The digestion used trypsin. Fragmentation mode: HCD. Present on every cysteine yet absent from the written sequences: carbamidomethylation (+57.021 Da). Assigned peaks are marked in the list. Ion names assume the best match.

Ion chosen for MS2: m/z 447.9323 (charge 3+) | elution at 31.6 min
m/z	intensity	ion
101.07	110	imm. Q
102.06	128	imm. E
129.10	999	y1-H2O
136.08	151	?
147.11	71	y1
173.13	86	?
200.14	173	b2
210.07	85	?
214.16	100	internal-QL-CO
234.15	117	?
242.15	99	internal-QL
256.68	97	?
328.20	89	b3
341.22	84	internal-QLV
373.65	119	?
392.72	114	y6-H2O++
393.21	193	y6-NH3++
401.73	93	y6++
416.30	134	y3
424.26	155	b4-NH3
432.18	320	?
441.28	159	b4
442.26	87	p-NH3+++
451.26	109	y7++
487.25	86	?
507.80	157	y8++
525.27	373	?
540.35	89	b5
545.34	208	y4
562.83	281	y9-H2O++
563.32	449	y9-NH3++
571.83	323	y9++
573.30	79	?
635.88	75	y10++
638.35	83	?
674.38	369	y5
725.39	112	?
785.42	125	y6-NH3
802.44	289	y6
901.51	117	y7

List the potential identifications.
AKQLVQEELRK
Certainty: confident, 99%

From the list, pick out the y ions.
y1, y3, y4, y5, y6, y7, y8, y9 and y10.